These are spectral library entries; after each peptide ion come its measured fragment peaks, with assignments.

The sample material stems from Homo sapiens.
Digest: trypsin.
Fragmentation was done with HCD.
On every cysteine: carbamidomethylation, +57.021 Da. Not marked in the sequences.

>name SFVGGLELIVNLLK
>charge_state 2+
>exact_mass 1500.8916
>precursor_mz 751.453
119.086 3
120.081 26 imm(F)
129.102 6 y1-H2O
130.085 3 y1-NH3
136.075 16
142.027 2
143.118 16 internal GL-CO
147.112 14 y1
157.097 2 internal VG
159.091 4
160.643 3
164.822 3
171.111 3 internal GL
173.130 2
183.114 3
199.181 4 internal LI-CO
201.123 3
207.112 99 a2
214.118 6 internal VN
219.148 3
227.175 4 internal LI
228.134 5 internal NL
228.242 3
235.107 100 b2
243.133 4 internal LE
258.089 3
260.195 12 y2
274.118 3
282.182 4
299.207 6
327.203 10 internal IVN
334.173 4 b3
341.217 3 internal NLL
371.174 4
381.990 2
404.202 3
430.207 12 b5-H2O
440.285 5 internal LIVN
442.262 5
456.243 4
470.259 3
487.323 24 y4
543.291 3 b6-H2O
555.346 3
586.393 27 y5
642.598 3
658.965 3
680.984 5
682.409 10
691.331 4
699.475 25 y6
812.560 28 y7
879.725 3
910.549 4
941.602 26 y8
1054.676 10 y9
1111.693 14 y10
1168.730 48 y11
1267.782 10 y12
//
Match confidence: confident, 99%